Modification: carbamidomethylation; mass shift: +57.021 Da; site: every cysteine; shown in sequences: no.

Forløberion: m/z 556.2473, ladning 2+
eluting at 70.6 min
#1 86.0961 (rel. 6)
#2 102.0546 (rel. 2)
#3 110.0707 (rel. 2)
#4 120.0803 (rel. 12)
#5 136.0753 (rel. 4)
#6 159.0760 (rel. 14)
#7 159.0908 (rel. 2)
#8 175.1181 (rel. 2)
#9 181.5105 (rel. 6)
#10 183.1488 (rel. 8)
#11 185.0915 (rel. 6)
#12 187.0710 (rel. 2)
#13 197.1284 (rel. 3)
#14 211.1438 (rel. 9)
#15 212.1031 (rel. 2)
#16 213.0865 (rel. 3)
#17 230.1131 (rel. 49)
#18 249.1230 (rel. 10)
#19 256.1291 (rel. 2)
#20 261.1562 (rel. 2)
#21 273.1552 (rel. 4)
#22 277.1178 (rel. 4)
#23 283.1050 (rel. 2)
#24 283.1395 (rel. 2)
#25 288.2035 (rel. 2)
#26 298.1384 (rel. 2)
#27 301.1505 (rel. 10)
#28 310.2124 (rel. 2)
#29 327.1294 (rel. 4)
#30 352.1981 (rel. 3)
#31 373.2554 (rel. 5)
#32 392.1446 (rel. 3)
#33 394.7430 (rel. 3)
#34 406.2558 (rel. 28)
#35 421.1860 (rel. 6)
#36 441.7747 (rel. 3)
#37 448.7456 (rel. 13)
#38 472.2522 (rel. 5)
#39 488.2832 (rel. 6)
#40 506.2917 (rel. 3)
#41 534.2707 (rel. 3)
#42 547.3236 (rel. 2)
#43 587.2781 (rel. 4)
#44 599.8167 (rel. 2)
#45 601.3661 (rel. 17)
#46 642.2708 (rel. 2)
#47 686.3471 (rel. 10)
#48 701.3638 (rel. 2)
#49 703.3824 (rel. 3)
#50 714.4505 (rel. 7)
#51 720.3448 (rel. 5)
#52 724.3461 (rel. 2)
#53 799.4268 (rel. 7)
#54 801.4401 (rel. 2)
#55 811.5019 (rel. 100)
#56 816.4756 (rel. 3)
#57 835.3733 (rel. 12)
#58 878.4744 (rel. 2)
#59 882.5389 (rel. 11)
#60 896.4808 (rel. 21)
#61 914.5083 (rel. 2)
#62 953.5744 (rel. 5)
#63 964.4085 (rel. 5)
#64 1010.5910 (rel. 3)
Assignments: 86.0961 immonium L/I, 102.0546 immonium E, 120.0803 immonium F, 159.0908 immonium W, 249.1230 a2, 261.1562 y2, 277.1178 b2, 392.1446 b3, 421.1860 y3, 534.2707 y4, 720.3448 y5, 835.3733 y6, 964.4085 y7
Proposed peptide: FEDWLCNK (prob. 90%)
Elemental formula: C50H70N12O15S; Theoretical neutral mass: 1110.4804 Da; Mass error: -0.3 ppm; Explained intensity: 15%; Bond coverage: 6 of 7; From protein: RNA-binding protein 5 (RBM5, P52756); Location: 182-189; Measured neutral mass: 1110.480 Da; Residues the ladder does not order: N7-K8
Another precursor seems to contribute: TGAAPIIDVVR, 2+, precursor 556.33. Ions: 159.0760 b2, 175.1181 y1, 230.1131 b3, 301.1505 b4, 373.2554 y3, 488.2832 y4, 601.3661 y5, 714.4505 y6, 811.5019 y7, 882.5389 y8, 953.5744 y9, 1010.5910 y10

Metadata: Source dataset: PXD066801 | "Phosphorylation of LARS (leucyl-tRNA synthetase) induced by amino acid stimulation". Derived from Homo sapiens. The study asks which post-translational modifications leucyl-tRNA synthetase (LARS) acquires when cells are stimulated with amino acids, linked to its lysosomal, mTORC1-activating role. FLAG-tagged LARS expressed in HEK293T cells was affinity-purified after 24 h amino acid starvation or after 1 h amino acid restimulation, and the LARS gel band was analysed for phosphorylation. Sample details: strain: HEK293T; material: cells; genotype: overexpression of FLAG-tagged LARS; extract: anti-FLAG affinity purification, in-gel digest of LARS band. The proteins underwent trypsin digestion. Measured on Orbitrap Eclipse.